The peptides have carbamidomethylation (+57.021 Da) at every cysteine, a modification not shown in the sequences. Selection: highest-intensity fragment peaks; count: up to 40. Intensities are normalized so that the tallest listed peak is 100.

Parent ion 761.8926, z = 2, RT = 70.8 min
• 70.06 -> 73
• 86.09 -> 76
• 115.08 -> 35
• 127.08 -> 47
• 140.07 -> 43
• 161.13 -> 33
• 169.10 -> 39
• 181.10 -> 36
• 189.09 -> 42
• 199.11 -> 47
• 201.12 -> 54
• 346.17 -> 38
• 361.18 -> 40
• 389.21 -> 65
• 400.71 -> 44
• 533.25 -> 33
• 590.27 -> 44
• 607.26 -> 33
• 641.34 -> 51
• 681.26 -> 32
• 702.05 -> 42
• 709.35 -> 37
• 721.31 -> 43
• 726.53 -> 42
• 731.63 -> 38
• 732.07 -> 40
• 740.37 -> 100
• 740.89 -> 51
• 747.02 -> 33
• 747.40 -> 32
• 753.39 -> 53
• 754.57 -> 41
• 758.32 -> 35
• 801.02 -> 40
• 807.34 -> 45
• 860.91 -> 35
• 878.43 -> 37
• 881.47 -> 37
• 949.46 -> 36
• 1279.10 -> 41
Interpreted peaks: 389.21 -> y3 +DVR, 878.43 -> y8, 949.46 -> y9 +A, 199.11 -> b2 +TP, 346.17 -> b3 +F, 181.10 -> b2-H2O, 70.06 -> Imm-P
Top hit: TPFGK(carb)AGGVFEDVR (confidence 40%); else something unlisted (confidence 60%)

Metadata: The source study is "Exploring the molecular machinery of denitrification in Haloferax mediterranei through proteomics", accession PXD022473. The sample derives from Haloferax mediterranei ATCC 33500. The sample: strain: R-4 (ATCC 33500); material: membrane fraction (detergent micelles); genotype: wild type; treatment: anaerobic with 50 mM nitrate (denitrifying); time: 6 days anaerobic incubation; medium: 20% salt water with 0.5% yeast extract; extract: Triton X-100 solubilised membrane proteins; method: reversed-phase peptide LC, positive ESI QTOF, Auto MS/MS. Digestion protease: trypsin. Method used for fragmentation: CID.